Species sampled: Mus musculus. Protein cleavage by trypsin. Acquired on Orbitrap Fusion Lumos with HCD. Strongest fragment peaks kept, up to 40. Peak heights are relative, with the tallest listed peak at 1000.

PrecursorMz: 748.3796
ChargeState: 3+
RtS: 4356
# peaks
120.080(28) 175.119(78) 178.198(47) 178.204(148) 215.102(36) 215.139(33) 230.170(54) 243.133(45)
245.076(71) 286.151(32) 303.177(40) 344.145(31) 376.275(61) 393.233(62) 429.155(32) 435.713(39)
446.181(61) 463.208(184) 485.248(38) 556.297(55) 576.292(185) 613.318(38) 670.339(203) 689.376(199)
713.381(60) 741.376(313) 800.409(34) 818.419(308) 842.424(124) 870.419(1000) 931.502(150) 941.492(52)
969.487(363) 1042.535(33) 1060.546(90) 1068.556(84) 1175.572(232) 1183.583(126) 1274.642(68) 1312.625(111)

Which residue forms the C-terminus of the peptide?
Arginine, i.e. R.

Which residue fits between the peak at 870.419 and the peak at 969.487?
A gap of 99.068 fits valine (V), residue mass 99.068.

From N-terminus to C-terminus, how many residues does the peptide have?
17 residues.

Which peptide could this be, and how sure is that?
(+229.16)-YYGGAEVVDEIELLC(+57.02)QR
Posterior probability: 99%

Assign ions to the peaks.
y1+	175.12
internal VD	215.10
internal EI-CO	215.14
cleaved tag	230.17
internal EI	243.13
internal DE	245.08
y2-NH3+	286.15
y2+	303.18
internal VDE	344.15
b1+	393.23
y3-NH3+	446.18
y3+	463.21
b2+	556.30
y4+	576.29
b3+	613.32
b4+	670.34
y5+	689.38
a5+	713.38
b5+	741.38
y6-H2O+	800.41
y6+	818.42
a6+	842.42
b6+	870.42
y7+	931.50
a7+	941.49
b7+	969.49
y8-H2O+	1042.54
y8+	1060.55
b8+	1068.56
y9+	1175.57
b9+	1183.58
y10+	1274.64
b10+	1312.63

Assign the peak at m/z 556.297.
mz=556.297; ion=b2+; description=the first 2 residues (YY), charge 1+

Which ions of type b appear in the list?
b1, b2, b3, b4, b5, b6, b7, b8, b9 and b10.

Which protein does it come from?
Serine hydroxymethyltransferase, mitochondrial (Shmt2, Q9CZN7), residues 105 to 121.